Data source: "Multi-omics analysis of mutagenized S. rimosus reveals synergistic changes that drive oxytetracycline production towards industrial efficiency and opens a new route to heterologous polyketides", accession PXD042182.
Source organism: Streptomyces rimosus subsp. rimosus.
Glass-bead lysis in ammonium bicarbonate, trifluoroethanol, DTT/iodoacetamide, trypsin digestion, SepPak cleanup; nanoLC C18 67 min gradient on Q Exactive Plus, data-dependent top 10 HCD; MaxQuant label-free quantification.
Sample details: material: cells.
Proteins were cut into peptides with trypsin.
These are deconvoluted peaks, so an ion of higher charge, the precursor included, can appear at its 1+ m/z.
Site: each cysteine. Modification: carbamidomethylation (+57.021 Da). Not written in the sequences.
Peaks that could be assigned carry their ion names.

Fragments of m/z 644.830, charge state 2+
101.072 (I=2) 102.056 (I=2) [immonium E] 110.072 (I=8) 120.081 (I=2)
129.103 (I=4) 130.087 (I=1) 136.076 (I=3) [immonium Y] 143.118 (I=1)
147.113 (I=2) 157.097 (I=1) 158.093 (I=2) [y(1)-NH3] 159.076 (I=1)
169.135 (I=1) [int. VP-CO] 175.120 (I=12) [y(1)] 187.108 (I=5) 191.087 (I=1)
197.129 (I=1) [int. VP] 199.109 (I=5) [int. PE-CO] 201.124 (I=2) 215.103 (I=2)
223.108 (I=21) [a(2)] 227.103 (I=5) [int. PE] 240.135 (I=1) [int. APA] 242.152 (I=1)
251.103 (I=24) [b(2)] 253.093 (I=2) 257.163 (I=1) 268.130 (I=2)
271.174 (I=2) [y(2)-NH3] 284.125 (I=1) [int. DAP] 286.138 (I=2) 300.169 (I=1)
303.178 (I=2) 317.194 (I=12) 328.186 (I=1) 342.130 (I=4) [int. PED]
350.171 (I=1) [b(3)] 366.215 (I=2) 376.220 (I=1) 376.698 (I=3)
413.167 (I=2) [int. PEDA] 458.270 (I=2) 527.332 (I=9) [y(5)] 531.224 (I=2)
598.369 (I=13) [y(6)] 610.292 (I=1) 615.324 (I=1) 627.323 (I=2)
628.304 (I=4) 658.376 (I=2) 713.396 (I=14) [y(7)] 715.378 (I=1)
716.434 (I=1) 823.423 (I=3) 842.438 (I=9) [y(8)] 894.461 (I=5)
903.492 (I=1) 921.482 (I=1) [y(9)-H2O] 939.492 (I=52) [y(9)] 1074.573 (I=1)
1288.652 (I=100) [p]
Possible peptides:
* SYVPEDAPAAIR, 0.99
Elemental formula: C57H89N15O19 | Matched intensity: 76% | Cleavages seen: 7 of 11 | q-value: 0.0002 | Protein's organism: Streptomyces rimosus | Order not shown by the fragments: S1-Y2, P8-I11